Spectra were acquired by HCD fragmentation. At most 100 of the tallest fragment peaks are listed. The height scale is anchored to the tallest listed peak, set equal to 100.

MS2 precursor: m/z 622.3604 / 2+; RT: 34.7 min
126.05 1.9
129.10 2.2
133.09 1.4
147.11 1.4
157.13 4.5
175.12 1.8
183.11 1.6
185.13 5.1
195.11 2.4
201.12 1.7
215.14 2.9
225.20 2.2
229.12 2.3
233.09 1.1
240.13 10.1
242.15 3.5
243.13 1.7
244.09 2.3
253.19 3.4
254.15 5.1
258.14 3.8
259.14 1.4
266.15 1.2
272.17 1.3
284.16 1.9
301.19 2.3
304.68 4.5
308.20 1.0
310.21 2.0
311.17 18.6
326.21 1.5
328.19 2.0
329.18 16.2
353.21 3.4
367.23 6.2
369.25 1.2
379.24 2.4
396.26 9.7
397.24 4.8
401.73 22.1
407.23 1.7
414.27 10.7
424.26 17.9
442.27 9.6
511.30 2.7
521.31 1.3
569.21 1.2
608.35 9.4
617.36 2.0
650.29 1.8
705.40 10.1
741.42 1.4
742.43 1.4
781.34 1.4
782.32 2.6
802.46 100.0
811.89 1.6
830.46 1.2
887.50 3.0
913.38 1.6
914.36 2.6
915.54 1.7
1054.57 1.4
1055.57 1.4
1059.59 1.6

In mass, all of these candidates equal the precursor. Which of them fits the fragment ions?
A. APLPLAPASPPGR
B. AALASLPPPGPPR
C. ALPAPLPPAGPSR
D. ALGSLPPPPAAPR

Candidate D.

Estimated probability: 99%
Assigned peaks: 157.13 is a2; 175.12 is y1; 183.11 is SL-H2O internal; 185.13 is b2; 195.11 is PP internal; 201.12 is SL internal; 240.13 is PAA internal; 242.15 is b3; 258.14 is LGS internal; 266.15 is PPA internal; 272.17 is y2; 301.19 is a4; 304.68 is y6(2+); 308.20 is LPP internal; 311.17 is b4-H2O; 329.18 is b4; 353.21 is y7(2+); 401.73 is y8(2+); 414.27 is a5; 424.26 is b5-H2O; 442.27 is b5; 511.30 is y5; 521.31 is b6-H2O; 608.35 is y6; 705.40 is y7; 802.46 is y8; 915.54 is y9; 1059.59 is y11